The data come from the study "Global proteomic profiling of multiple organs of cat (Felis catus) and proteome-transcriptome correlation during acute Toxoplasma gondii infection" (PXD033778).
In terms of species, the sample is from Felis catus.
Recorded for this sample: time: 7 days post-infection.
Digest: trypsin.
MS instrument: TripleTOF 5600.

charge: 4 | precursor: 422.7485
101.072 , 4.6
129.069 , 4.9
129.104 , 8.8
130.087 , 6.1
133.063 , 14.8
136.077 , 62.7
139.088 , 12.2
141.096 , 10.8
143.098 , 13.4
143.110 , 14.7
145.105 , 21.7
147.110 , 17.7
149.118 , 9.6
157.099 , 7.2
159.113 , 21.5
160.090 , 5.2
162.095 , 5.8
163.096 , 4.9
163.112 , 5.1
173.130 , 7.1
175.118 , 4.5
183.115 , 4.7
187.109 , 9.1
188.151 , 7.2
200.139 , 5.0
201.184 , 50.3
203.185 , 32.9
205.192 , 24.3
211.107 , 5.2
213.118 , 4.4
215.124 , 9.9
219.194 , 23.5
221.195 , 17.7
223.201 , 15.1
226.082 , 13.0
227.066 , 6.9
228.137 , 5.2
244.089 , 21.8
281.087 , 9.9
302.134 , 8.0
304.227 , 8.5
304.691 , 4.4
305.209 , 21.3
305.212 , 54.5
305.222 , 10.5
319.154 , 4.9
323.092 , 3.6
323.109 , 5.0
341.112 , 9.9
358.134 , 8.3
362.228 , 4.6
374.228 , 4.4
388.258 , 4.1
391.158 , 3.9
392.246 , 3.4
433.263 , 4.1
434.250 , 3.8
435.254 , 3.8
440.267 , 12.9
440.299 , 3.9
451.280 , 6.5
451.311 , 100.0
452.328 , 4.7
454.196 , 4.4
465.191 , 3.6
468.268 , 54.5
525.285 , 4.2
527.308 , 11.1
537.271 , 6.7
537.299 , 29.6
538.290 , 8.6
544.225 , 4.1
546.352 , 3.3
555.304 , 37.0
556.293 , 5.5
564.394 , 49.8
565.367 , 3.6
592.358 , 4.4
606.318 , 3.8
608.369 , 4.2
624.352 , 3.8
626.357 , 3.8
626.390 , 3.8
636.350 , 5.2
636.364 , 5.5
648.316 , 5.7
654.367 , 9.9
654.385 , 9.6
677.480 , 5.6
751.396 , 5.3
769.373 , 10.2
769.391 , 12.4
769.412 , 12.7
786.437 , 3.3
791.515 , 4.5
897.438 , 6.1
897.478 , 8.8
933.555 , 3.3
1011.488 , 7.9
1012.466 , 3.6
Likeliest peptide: [iTRAQ8plex]-YSVDQNLLK[iTRAQ8plex]
Certainty: secure
Close rivals: nothing close
Modified residues: an iTRAQ 8-plex tag on the N-terminus and an iTRAQ 8-plex tag on K9; Molecular formula: C62[13C]14H126N18[15N]2O22; Calculated monoisotopic mass: 1686.9766 Da; Intensity explained: 37%; Species: Felis catus; Precursor neutral mass: 1686.965 Da
Labelled peaks: 136.077 = imm. Y | 305.209 = intact tag | 358.134 = int DQN | 440.267 = a1 | 451.311 = y1 | 468.268 = b1 | 527.308 = a2 | 537.299 = b2-H2O | 555.304 = b2 | 564.394 = y2 | 626.390 = a3 | 636.364 = b3-H2O | 654.385 = b3 | 677.480 = y3 | 751.396 = b4-H2O | 769.412 = b4 | 791.515 = y4 | 897.438 = b5 | 1011.488 = b6